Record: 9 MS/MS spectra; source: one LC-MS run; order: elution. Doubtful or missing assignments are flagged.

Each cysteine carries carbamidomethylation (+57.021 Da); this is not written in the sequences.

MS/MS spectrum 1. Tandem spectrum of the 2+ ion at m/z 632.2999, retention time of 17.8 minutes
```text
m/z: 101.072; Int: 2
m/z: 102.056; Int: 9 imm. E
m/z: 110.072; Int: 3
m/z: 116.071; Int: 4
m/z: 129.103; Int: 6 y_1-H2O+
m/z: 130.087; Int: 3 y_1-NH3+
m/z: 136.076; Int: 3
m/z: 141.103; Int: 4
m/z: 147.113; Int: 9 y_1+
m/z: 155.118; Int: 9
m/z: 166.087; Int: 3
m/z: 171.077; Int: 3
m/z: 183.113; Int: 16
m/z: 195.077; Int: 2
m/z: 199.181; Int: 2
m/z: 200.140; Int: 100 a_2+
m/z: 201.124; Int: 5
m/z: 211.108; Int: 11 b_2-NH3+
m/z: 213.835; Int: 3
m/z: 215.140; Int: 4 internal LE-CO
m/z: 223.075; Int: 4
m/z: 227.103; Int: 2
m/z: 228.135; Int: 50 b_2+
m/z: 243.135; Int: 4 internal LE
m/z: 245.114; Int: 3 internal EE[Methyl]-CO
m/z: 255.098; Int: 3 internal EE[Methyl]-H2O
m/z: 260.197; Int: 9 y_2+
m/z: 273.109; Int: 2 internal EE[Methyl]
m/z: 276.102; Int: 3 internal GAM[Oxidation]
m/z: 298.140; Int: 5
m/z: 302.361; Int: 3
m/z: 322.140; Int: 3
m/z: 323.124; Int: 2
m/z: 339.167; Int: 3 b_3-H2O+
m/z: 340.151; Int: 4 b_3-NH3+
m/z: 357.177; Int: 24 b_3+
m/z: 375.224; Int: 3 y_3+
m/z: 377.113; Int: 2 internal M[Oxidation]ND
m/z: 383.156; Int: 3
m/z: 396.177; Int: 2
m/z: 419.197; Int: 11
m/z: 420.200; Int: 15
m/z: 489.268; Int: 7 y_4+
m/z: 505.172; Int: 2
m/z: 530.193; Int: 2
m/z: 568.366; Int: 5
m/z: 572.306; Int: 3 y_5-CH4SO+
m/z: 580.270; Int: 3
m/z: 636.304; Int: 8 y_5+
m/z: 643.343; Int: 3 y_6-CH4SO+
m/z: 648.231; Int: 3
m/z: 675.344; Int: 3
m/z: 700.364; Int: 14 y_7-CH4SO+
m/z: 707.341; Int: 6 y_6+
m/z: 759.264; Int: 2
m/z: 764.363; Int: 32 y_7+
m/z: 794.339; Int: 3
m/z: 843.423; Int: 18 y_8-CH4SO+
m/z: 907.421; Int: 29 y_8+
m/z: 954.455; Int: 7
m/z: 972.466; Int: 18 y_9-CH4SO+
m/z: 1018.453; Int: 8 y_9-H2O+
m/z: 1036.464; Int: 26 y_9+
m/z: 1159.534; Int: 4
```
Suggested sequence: NLEE[Methyl]GAM[Oxidation]NDLK
How sure: probable
Share of listed intensity explained: 75%; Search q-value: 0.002

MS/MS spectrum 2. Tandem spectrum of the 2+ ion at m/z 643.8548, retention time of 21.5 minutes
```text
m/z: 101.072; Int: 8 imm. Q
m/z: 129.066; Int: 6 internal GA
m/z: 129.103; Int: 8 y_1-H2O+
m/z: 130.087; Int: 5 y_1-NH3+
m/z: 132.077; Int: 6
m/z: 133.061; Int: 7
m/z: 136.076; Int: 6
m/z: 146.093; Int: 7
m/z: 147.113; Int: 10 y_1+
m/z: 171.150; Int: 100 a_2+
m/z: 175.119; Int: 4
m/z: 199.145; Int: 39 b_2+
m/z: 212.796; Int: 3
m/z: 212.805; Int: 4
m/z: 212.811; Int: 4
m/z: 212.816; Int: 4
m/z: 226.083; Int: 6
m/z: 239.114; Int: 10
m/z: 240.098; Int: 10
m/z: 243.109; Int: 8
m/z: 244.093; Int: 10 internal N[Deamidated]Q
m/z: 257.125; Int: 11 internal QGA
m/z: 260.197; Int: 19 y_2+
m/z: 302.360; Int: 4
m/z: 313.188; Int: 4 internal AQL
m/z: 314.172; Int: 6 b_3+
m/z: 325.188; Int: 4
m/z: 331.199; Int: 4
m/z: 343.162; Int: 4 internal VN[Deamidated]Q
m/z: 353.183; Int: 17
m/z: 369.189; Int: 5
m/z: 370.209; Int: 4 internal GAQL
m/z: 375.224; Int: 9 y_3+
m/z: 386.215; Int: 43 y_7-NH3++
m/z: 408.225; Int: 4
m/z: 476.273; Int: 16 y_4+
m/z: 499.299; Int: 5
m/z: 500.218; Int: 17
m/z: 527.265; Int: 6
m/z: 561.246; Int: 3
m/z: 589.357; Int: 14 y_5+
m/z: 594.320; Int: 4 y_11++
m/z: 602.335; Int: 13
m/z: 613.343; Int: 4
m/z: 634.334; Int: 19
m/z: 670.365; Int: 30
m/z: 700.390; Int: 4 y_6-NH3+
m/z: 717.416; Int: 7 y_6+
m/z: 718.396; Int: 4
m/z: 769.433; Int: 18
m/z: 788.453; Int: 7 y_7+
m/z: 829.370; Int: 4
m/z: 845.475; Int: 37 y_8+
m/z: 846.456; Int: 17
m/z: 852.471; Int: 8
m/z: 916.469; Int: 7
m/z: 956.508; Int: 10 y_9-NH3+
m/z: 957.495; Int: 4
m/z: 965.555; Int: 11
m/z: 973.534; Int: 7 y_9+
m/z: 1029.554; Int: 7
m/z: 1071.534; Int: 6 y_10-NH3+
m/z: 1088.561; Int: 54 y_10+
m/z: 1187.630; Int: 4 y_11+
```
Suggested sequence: VVN[Deamidated]QGAQLTDLK
How sure: probable
Competing matches: VVNQ[Deamidated]GAQLTDLK - outside chance
Too few site-determining ions to place the modification firmly.
Share of listed intensity explained: 61%; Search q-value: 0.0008

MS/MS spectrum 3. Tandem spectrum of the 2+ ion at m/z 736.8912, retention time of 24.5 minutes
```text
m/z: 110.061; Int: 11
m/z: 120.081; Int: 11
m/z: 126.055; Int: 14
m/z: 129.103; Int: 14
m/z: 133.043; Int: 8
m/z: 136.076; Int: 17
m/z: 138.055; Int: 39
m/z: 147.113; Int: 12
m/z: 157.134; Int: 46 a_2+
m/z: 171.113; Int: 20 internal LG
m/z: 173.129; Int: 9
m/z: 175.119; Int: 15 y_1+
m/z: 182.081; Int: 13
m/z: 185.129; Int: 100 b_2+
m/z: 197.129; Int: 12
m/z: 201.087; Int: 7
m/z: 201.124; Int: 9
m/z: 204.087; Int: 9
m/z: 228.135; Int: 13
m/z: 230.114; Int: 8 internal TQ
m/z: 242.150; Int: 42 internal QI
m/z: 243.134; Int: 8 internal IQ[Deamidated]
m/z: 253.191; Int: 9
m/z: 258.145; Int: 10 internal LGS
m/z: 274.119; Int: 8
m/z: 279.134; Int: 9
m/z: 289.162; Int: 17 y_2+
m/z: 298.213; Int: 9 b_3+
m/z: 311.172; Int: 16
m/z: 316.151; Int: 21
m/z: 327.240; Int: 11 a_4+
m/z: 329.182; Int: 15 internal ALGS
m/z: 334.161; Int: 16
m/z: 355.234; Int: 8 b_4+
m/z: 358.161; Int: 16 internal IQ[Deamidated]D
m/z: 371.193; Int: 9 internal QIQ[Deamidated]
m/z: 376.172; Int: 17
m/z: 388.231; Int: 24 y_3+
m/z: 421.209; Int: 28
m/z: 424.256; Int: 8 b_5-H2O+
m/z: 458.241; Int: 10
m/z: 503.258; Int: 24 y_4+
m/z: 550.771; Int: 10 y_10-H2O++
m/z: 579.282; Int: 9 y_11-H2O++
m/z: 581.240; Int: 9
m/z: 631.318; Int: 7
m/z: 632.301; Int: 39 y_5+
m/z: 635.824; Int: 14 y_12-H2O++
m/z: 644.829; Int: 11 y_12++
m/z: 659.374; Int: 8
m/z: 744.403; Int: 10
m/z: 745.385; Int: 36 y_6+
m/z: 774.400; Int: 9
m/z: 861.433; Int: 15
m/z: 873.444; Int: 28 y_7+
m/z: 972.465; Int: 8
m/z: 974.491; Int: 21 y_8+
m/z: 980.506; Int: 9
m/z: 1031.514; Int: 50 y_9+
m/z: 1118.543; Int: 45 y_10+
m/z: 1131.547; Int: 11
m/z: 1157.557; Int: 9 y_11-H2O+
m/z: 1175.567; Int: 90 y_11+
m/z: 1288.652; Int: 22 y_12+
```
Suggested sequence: IALGSGTQIQ[Deamidated]DVNR
How sure: probable
Competing matches: IALGSGTQ[Deamidated]IQDVNR - outside chance
Too few site-determining ions to place the modification firmly.
Share of listed intensity explained: 65%; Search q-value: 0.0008; Organism: Legionella pneumophila

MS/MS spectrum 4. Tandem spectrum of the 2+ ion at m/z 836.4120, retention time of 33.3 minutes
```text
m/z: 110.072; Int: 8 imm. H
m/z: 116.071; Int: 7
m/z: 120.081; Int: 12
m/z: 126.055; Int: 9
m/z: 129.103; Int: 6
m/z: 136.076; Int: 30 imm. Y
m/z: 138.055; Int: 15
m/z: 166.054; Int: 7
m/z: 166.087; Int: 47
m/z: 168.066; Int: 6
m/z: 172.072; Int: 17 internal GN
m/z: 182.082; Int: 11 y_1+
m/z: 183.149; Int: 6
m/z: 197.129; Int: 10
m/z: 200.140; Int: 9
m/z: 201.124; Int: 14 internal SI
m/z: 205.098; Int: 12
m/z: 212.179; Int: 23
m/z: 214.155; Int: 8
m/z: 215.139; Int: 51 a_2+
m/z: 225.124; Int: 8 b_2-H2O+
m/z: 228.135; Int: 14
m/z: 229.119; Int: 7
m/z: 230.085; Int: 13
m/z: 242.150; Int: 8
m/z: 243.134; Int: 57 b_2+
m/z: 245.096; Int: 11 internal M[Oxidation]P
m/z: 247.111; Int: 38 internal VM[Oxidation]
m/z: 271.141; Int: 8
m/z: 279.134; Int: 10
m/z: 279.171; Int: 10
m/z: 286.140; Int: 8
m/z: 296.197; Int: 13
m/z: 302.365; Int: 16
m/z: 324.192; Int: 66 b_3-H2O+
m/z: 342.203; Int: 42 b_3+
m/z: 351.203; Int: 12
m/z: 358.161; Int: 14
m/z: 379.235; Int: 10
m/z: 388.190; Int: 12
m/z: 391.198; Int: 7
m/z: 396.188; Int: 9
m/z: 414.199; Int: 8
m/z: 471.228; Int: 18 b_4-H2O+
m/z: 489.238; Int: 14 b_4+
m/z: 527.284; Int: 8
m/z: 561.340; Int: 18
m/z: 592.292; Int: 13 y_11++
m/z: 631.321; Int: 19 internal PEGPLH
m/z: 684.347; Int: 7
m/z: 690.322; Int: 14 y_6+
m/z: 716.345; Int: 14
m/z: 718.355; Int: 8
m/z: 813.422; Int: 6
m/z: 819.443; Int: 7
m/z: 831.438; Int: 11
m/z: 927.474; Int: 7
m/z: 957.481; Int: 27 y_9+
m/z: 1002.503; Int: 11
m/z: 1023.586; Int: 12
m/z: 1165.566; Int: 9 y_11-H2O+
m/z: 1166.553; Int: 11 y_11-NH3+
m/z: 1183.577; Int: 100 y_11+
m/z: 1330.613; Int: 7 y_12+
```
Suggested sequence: EIVM[Oxidation]PEGPLHSIGNY
How sure: favoured

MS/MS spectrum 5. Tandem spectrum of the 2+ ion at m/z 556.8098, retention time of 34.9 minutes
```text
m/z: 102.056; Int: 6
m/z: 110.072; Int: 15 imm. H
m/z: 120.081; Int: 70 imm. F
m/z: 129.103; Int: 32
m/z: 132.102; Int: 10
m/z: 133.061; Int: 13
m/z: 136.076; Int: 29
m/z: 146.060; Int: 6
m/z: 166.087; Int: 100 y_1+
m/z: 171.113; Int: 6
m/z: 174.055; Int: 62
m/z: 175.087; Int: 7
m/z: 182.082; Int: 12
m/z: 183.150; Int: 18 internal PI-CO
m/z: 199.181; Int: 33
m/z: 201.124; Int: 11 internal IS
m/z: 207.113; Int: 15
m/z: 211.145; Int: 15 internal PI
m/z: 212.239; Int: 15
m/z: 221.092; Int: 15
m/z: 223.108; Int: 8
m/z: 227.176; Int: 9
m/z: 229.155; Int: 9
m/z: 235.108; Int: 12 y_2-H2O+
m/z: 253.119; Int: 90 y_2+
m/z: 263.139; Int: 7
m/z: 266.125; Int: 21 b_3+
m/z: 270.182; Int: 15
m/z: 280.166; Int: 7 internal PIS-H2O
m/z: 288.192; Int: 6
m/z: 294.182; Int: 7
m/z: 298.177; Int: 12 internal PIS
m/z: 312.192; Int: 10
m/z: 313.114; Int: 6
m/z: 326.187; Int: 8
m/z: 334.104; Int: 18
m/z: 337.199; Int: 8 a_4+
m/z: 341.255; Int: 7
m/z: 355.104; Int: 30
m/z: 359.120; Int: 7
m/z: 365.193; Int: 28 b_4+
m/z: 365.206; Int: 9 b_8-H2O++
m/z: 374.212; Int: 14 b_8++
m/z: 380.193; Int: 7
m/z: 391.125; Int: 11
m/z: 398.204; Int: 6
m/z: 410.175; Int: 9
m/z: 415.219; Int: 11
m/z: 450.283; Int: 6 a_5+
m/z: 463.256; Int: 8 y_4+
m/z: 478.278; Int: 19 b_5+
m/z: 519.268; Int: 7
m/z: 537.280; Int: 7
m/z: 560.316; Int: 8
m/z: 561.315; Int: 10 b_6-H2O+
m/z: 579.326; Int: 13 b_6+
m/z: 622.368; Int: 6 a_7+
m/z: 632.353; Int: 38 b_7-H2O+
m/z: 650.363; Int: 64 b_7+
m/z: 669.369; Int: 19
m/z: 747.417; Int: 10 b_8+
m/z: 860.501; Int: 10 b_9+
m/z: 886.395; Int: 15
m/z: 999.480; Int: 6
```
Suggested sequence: AGHVITAPISF
How sure: secure
Share of listed intensity explained: 54%; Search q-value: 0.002

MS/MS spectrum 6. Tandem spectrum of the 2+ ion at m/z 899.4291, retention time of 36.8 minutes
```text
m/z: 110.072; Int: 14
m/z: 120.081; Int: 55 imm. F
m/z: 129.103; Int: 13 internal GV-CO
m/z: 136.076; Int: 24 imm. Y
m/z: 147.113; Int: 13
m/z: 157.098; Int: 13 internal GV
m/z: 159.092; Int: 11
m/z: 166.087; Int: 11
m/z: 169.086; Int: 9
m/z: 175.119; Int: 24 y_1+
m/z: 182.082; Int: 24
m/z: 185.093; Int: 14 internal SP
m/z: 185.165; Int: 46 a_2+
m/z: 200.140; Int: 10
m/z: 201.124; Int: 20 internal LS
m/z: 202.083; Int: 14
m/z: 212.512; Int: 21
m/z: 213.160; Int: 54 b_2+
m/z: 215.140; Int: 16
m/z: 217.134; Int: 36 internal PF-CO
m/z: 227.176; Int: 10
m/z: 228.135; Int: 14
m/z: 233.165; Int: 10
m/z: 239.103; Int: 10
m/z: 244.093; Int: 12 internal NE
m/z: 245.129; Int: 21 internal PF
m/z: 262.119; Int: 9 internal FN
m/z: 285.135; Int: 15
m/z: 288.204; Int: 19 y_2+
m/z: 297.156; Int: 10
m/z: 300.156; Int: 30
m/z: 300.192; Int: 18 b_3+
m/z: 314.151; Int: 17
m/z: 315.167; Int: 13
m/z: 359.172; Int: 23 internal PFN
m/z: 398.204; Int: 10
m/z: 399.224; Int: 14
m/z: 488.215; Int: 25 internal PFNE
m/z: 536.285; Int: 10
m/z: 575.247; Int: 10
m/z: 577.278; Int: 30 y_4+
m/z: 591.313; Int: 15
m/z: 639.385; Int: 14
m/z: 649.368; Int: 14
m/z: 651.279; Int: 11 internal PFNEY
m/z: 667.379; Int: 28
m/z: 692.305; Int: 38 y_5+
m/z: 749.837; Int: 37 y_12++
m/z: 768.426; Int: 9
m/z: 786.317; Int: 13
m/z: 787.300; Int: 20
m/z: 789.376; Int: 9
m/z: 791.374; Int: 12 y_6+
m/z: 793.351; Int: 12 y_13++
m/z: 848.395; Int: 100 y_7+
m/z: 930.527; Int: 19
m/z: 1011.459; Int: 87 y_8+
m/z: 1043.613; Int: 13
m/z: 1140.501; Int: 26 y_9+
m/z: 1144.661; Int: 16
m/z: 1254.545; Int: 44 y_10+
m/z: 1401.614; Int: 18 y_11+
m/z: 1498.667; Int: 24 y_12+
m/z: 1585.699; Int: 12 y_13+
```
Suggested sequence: VLSPFNEYGVDCEIR
How sure: secure
Share of listed intensity explained: 64%; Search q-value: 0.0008

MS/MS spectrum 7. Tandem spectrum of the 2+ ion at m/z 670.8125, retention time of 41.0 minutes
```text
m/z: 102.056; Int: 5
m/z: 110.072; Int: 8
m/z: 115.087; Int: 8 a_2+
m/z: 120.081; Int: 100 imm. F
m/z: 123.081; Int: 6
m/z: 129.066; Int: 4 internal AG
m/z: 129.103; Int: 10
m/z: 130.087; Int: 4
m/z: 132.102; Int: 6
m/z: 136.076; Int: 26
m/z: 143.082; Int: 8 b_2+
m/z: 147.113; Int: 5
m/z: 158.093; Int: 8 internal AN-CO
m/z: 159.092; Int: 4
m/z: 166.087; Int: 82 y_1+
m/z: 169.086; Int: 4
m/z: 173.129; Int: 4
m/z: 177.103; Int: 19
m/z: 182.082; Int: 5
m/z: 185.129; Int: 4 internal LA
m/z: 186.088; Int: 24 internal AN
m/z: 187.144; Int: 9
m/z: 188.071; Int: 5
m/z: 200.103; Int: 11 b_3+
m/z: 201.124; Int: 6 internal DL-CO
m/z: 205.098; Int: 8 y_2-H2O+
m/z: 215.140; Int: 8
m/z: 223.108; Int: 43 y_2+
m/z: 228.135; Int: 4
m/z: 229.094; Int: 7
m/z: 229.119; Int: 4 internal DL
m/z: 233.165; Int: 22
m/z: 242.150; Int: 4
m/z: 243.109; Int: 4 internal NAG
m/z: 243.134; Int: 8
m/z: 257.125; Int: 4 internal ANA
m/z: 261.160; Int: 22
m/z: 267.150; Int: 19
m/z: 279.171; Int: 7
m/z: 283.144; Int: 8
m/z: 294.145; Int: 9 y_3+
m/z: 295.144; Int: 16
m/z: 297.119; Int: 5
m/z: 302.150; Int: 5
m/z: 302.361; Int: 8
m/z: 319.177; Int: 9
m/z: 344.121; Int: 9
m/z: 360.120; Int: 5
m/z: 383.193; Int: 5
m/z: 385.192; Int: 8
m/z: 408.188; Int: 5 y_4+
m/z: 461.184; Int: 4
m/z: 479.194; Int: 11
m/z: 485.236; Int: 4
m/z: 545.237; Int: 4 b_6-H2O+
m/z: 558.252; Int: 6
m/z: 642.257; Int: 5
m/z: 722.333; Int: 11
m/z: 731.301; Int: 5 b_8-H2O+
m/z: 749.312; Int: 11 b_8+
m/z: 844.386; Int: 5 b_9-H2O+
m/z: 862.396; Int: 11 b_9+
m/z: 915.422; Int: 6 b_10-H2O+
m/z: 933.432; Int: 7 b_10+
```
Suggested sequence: AAGFTDADLANAGF
How sure: secure
Share of listed intensity explained: 53%; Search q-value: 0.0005

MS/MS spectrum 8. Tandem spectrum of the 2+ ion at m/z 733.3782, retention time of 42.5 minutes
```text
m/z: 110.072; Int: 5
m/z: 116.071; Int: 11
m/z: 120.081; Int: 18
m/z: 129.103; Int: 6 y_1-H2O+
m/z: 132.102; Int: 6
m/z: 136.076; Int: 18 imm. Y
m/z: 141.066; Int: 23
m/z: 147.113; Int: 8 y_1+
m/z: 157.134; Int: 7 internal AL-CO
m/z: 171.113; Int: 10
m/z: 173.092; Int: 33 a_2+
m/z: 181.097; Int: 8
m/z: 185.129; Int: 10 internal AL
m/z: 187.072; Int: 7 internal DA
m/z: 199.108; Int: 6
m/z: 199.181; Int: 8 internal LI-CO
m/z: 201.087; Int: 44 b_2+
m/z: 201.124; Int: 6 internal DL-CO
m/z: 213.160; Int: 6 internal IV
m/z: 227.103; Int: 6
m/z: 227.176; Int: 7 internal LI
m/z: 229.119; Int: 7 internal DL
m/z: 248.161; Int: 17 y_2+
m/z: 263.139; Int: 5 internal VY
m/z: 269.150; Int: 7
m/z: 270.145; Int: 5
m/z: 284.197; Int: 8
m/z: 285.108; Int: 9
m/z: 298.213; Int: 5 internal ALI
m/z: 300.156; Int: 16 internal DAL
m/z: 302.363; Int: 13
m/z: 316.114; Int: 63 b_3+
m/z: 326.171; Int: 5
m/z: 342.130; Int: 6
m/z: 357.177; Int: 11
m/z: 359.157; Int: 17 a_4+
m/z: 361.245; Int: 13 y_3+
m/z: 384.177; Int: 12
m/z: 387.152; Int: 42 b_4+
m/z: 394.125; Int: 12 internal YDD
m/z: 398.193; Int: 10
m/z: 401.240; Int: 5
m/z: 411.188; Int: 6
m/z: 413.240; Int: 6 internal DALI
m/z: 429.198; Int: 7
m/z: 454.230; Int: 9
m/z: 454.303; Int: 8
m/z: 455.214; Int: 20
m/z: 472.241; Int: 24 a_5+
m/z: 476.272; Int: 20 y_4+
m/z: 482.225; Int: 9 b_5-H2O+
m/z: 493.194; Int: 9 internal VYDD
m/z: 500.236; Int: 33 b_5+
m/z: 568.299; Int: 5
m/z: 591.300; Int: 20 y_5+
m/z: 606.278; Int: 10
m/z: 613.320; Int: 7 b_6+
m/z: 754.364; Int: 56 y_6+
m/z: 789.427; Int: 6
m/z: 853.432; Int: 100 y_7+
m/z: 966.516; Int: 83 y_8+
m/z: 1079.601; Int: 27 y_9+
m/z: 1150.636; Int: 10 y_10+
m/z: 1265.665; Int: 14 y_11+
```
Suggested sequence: GE[Methyl]DALIVYDDLTK
How sure: probable
Share of listed intensity explained: 75%; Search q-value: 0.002; Organism: Legionella pneumophila

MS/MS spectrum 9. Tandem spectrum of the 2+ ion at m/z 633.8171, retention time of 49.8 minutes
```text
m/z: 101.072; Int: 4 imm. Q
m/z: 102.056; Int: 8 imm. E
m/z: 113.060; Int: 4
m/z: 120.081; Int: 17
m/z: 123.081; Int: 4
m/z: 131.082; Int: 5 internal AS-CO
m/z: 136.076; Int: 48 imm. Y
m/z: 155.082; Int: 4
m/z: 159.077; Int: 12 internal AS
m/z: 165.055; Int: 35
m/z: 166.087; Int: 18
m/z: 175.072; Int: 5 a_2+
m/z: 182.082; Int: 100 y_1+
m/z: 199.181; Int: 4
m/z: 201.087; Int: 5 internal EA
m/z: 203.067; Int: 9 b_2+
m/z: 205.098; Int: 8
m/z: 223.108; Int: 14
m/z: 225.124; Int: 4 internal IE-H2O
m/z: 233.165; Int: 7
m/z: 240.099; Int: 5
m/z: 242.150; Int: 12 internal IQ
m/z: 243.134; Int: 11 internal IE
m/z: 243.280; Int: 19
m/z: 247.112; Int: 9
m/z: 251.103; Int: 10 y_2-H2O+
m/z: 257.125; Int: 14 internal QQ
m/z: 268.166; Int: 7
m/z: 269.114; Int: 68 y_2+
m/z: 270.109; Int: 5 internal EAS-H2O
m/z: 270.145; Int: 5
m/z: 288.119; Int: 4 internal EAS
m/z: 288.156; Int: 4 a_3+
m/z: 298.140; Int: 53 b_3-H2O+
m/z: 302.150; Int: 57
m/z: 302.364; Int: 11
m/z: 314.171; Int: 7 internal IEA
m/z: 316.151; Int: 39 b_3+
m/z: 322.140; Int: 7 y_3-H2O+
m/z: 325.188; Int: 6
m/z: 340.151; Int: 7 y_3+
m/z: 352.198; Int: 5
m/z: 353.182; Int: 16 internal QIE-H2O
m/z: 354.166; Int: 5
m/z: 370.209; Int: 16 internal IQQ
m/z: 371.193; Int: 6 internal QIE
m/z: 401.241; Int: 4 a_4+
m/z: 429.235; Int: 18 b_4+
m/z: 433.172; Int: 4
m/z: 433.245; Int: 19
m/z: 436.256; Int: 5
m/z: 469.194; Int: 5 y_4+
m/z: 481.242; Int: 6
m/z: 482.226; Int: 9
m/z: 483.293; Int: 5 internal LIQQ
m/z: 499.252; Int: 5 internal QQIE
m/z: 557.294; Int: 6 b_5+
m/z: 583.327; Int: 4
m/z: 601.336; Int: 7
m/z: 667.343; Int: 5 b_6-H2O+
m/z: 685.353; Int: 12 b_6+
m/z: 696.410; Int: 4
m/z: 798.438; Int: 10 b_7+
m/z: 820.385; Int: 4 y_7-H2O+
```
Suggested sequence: DSLIQQIEASY
How sure: secure
Share of listed intensity explained: 64%; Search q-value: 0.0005

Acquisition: Sample source (organism): Legionella pneumophila. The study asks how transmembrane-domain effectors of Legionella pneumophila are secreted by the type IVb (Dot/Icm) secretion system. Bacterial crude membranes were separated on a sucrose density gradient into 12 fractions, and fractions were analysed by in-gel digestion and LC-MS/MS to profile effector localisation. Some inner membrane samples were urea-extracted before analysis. Protein cleavage by trypsin. Measured on Q Exactive (HCD).